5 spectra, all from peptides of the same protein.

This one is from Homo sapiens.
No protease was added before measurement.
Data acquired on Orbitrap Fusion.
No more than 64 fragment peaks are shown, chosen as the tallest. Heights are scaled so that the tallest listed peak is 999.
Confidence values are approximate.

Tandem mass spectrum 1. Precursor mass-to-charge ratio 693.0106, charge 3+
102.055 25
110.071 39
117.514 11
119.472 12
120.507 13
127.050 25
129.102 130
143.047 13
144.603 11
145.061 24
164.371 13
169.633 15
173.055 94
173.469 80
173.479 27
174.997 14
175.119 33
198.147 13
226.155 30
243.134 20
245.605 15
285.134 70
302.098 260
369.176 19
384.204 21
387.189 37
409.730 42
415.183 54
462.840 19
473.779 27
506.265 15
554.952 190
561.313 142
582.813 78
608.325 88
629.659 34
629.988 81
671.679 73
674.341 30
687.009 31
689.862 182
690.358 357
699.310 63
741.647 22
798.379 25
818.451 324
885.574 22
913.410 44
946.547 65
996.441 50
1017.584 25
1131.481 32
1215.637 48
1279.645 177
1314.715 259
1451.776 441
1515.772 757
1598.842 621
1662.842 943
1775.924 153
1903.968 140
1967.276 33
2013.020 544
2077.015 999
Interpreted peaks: y1 +R (175.119); y4 +TVW (561.313); y5 +E (690.358); y6 +K (818.451); y6²⁺ (409.730); y7 +K (946.547); y7²⁺ (473.779); y8 +A (1017.584); y9²⁺ +M(ox) (582.813); y10 +D (1279.645); y11²⁺ +V (689.862); y12 +H (1515.772); y13 +F (1662.842); y14 +I (1775.924); b2 +GD (173.055); b3 +E (302.098); b4 +I (415.183); b6 +FH (699.310); b7 +V (798.379); b8 +D (913.410); b10 +M(ox)A (1131.481); y11-CH4SO (1314.715); y12-CH4SO (1451.776); y13-CH4SO (1598.842); b9-CH4SO (996.441); a2 (145.061); a4 (387.189); precursor-CH4SO³⁺ (671.679); precursor-H2O³⁺ (687.009); precursor (2077.015); int EI (243.134); int FH (285.134); int FHV (384.204); imm E (102.055); imm H (110.071)
Match: GDEIFHVDM(ox)AKKETVWR (confidence 99%)

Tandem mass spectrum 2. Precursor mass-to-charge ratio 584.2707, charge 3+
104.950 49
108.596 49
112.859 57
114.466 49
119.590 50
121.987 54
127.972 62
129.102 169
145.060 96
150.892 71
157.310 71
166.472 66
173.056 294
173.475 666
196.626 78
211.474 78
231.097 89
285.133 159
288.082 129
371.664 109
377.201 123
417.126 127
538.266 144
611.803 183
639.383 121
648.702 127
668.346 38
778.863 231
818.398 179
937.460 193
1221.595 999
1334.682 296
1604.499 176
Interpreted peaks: y3 +KET (377.201); y8 (937.460); y10 +FH (1221.595); y11 +I (1334.682); y14²⁺ +GDE (818.398); b2 +DG (173.056); b3 +D (288.082); b4 +E (417.126); y2-H2O (231.097); a2 (145.060); int FH (285.133)
Match: DGDEIFHVDM(ox)AKKET (confidence 99%)

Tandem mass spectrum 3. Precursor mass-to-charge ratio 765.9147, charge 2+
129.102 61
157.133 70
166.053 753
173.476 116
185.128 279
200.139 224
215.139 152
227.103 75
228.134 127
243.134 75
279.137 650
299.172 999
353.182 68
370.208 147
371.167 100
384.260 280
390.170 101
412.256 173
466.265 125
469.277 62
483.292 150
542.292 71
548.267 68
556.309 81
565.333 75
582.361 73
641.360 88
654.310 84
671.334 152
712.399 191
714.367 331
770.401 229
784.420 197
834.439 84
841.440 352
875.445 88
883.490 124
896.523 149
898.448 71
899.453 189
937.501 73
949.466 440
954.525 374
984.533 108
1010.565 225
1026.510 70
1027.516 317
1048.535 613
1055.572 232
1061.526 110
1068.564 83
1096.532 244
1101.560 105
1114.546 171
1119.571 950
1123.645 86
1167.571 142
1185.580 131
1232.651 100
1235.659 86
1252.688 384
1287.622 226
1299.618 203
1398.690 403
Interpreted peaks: y1 +M(ox) (166.053); y2 +I (279.137); y7 (834.439); y8 +D (949.466); y9 +V (1048.535); y10 +A (1119.571); y11 +I (1232.651); b2 +LA (185.128); b3 +N (299.172); b4 +I (412.256); b5 +A (483.292); b6 +V (582.361); b9 +DKA (896.523); b10 +N (1010.565); b11 +L (1123.645); b12 +E (1252.688); y2-CH4SO (215.139); y3-H2O (390.170); y9-CH4SO (984.533); y10-CH4SO (1055.572); y10-H2O (1101.560); b5-NH3 (466.265); b6-NH3 (565.333); b12-NH3 (1235.659); a2 (157.133); a4 (384.260); int KA (200.139); int NI (228.134); int LE (243.134); int ANIA (370.208)
Match: LANIAVDKANLEIM(ox) (confidence 99%)

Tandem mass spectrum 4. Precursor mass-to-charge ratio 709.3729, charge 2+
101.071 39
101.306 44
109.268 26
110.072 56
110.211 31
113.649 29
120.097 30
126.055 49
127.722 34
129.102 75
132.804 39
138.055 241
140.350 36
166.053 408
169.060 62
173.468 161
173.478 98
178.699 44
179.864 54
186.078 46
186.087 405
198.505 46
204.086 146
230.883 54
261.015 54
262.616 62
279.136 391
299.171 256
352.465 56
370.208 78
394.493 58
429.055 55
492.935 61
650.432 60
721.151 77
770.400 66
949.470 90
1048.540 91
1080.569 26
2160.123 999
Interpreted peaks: y1 +M(ox) (166.053); y2 +I (279.136); y8 (949.470); y9 +V (1048.540); b2 +AN (186.087); b3 +I (299.171); b4 +A (370.208); b2-NH3 (169.060)
Match: ANIAVDKANLEIM(ox) (confidence 99%)

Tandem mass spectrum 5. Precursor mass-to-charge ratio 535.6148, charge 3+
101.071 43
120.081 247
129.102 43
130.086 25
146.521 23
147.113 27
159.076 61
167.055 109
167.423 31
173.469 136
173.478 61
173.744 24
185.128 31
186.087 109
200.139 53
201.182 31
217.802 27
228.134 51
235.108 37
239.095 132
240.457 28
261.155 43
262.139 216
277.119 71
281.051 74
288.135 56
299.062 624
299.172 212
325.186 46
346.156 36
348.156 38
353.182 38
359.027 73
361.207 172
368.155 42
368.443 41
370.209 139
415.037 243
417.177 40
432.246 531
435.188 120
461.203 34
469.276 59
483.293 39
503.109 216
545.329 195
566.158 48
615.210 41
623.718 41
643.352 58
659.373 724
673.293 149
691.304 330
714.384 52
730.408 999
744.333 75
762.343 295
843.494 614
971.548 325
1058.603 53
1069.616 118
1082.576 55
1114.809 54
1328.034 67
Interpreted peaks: y1 +K (147.113); y2 +D (262.139); y3 +V (361.207); y4 +A (432.246); y5 +I (545.329); y6 +N (659.373); y7 +A (730.408); y8 +L (843.494); y10 +GA (971.548); b2 +AS (159.076); b4 +FE (435.188); b7 +AQG (691.304); b8 +A (762.343); y1-H2O (129.102); y1-NH3 (130.086); y11-NH3 (1082.576); b3-H2O (288.135); b4-H2O (417.177); b7-H2O (673.293); b8-H2O (744.333); int AL (185.128); int QG (186.087); int NI-CO (200.139); int NI (228.134); int SF (235.108); int FE (277.119); int LAN (299.172); int FEA (348.156); int QGAL (370.209); imm Q (101.071); imm F (120.081)
Match: ASFEAQGALANIAVDK (confidence 99%)

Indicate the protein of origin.
HLA class II histocompatibility antigen, DR alpha chain (HLA-DRA, P01903).

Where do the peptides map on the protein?
DGDEIFHVDMAKKET (52-66), GDEIFHVDMAKKETVWR (53-69), ASFEAQGALANIAVDK (77-92), LANIAVDKANLEIM (85-98), ANIAVDKANLEIM (86-98).

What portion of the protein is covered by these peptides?
40 of 254 amino acid residues (16%).